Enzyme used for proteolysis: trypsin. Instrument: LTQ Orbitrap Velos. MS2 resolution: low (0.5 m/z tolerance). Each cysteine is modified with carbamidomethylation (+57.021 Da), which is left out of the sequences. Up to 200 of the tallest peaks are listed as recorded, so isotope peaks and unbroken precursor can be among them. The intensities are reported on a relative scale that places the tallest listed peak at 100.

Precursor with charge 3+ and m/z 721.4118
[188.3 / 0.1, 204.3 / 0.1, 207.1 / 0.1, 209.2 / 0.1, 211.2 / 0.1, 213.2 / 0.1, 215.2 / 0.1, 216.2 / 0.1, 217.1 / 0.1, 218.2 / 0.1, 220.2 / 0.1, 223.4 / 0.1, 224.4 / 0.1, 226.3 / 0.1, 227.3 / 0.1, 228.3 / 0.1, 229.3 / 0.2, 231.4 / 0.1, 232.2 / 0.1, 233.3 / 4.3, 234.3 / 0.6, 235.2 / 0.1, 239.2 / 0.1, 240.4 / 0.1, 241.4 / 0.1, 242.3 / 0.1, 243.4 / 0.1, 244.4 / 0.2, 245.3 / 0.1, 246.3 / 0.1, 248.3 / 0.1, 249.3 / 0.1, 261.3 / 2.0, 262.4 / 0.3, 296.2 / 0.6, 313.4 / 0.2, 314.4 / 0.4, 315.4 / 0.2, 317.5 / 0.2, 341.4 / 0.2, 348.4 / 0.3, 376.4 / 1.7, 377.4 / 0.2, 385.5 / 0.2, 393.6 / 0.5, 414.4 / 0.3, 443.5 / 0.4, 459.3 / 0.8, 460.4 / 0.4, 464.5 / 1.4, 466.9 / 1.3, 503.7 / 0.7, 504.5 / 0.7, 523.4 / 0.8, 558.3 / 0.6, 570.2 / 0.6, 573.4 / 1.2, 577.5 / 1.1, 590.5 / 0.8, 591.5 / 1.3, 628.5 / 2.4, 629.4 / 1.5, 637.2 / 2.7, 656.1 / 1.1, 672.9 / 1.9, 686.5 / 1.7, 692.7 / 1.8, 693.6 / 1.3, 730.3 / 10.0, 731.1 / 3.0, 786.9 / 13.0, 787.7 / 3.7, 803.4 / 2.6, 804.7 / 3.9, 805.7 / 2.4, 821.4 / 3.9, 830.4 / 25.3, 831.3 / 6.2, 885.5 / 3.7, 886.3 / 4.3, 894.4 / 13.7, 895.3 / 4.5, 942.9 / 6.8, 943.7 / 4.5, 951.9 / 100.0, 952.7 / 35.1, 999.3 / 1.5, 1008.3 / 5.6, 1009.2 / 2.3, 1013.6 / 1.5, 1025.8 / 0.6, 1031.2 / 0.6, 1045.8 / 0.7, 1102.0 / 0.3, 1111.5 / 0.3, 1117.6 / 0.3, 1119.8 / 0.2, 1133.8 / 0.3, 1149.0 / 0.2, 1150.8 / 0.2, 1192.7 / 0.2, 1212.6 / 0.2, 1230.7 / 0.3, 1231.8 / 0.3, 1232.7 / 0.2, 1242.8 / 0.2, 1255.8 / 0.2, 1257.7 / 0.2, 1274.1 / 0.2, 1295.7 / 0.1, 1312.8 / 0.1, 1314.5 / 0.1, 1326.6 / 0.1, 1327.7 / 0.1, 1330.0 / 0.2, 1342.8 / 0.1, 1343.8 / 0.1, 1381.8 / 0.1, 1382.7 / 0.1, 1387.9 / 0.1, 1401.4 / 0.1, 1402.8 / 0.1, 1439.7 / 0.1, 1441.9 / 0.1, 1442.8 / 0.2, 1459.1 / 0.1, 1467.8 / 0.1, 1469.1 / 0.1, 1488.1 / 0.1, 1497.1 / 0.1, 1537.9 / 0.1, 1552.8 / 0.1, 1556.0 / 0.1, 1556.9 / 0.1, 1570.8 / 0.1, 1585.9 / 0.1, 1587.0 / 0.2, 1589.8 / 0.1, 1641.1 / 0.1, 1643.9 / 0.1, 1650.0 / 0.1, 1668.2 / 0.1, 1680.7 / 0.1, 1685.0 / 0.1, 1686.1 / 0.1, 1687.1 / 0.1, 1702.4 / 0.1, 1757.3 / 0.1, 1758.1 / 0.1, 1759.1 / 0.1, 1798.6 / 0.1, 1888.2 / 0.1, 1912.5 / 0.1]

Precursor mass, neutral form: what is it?
2161.214 Da = 3 × (m/z − 1.00728).

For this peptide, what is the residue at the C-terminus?
Lysine, written K.

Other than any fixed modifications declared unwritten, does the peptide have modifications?
No reportable modification.

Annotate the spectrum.
804.7 y7, 637.2 y11 2+, 730.3 y13 2+, 786.9 y14 2+, 830.4 y15 2+, 894.4 y16 2+, 951.9 y17 2+, 1008.3 y18 2+, 261.3 b2, 805.7 y7 M+1

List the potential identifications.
{"FLDQSLGEQVIKNLLFVAK": "99%"}